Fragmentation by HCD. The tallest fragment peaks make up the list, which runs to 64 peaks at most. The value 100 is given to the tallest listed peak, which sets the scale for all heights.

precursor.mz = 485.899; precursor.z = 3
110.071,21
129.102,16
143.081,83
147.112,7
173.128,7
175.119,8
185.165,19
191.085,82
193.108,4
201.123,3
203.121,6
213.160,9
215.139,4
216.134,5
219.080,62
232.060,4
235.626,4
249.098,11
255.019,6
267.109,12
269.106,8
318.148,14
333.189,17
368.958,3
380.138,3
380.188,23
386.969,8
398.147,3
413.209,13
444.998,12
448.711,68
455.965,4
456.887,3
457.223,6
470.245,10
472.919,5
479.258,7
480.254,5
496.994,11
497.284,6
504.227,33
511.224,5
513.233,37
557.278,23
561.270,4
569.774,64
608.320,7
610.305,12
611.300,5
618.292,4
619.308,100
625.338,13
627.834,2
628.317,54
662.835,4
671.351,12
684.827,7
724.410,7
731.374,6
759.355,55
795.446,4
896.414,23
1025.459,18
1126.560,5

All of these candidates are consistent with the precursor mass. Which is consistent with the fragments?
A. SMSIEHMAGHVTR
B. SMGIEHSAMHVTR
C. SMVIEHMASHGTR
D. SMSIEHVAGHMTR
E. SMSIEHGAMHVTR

Choice C, SMVIEHMASHGTR.

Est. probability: 99%
Fragment ions: imm H at 110.071, y1 at 175.119, internal-VI-28 at 185.165, a2 at 191.085, internal-VI at 213.160, b2 at 219.080, y4(2+) at 235.626, internal-EH-18 at 249.098, internal-EH at 267.109, internal-HM at 269.106, b3 at 318.148, y3 at 333.189, internal-EHM-18 at 380.138, y10(3+) at 380.188, internal-EHM at 398.147, y11(3+) at 413.209, y8(2+) at 448.711, y12(3+) at 456.887, y4 at 470.245, internal-VIEH at 479.258, y9-18(2+) at 504.227, y9(2+) at 513.233, y5 at 557.278, y10(2+) at 569.774, y6-18 at 610.305, y11(2+) at 619.308, y6 at 628.317, y12(2+) at 684.827, y7 at 759.355, y8 at 896.414, y9 at 1025.459